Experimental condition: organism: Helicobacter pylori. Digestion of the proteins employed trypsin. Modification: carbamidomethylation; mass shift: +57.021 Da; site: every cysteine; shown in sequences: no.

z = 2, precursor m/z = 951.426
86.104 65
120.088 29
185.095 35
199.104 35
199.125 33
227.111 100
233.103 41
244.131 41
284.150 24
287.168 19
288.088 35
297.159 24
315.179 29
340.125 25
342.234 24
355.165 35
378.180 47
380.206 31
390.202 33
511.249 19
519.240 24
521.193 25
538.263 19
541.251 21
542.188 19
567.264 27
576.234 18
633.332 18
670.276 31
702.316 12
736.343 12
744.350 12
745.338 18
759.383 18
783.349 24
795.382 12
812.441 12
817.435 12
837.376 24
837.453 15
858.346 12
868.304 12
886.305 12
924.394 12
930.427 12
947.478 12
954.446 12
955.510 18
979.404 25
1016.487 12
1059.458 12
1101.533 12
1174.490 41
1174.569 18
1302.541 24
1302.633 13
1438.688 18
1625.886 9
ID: EMPEIKDEFLEYCAK
Certainty: likely, 75%
Alternative assignments: EIPEMKDEFLEYCAK - unlikely, 15%
Observed mass: 1900.837 Da
Peak assignments (best match):
mz,ion
378.180,y3 +CAK
541.251,y4 +Y
670.276,y5 +E
783.349,y6 +L
930.427,y7 +F
1059.458,y8 +E
1174.490,y9 +D
1302.633,y10 +K
340.125,b3-H2O
954.446,b8-H2O
1101.533,b9-H2O
233.103,a2
390.202,internal-EFL
519.240,internal-EFLE